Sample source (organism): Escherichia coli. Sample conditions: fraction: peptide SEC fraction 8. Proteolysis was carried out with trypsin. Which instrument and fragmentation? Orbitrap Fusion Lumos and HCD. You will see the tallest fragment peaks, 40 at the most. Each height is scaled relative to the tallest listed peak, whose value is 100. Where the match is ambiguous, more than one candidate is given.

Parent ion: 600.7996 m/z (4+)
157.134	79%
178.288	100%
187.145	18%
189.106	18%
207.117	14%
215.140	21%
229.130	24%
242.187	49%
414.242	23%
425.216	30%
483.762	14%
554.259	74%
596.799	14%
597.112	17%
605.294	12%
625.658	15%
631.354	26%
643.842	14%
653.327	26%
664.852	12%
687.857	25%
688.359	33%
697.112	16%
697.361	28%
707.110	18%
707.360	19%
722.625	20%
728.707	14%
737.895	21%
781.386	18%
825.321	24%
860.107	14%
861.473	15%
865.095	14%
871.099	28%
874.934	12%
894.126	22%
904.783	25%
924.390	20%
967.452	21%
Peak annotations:
425.216 y3 +YSR
554.259 y4 +E
653.327 y5 +V
781.386 y6 +Q
967.452 y8 +GE
605.294 y10 2+ +LE
643.842 b13-H2O 2+
First choice: KATIVNAGSSDFLEGEQVEYSR
Match confidence: 90%
Alternative assignments: none close
Mods: none
Chemical formula: C103H162N28O38
Precursor error: +3.7 ppm
Explained intensity: 19%
Bond coverage: 6 of 21
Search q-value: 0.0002